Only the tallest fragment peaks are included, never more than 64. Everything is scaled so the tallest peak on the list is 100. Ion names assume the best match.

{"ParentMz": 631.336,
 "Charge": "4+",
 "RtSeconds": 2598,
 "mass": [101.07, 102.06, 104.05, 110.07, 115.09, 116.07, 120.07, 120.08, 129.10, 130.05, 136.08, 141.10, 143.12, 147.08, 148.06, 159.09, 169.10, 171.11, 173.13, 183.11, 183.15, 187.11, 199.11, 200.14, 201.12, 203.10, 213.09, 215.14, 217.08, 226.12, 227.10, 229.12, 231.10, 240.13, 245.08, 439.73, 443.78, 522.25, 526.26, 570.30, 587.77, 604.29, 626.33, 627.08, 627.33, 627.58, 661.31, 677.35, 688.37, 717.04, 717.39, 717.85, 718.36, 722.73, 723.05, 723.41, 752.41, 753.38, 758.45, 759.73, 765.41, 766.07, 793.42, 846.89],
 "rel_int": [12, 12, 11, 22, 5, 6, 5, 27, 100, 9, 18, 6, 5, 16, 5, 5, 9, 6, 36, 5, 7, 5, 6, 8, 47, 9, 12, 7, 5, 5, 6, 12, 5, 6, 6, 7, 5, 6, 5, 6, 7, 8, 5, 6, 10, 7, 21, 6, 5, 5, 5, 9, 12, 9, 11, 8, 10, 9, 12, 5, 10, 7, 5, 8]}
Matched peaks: a2+ at 201.12; H immonium at 110.07; b11++ at 661.31; y1+ at 147.08; Q immonium at 101.07; y7+ at 758.45; b12++ M+1 at 718.36; E immonium at 102.06; b2+ at 229.12; M immonium at 104.05; y20+++ at 765.41; b13++ at 753.38; b12++ at 717.85; y1-NH3+ at 130.05; y19+++ at 722.73; b10++ at 604.29; b7++ at 439.73; precursor-NH3++++ at 627.08; y8++ at 443.78
Peptide call: DLQHRLDEAENLAMKGGKKQLQ
Probability: 0.90
Modifications: none; Molecular formula: C106H180N34O35S; Monoisotopic mass: 2521.3071 Da; Explained intensity: 36%; Backbone bonds with an ion: 10 of 21; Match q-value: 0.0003

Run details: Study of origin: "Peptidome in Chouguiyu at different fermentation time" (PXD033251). Sample from Siniperca chuatsi. Recorded for this sample: material: fermented fish (Chouguiyu); treatment: spontaneous fermentation; time: 8 days fermentation; extract: peptide extract (0.01 M HCl, ethanol deproteinised). The peptides under study were measured in the absence of a protease digestion step. Precursors were fragmented using HCD; instrument: Q Exactive HF.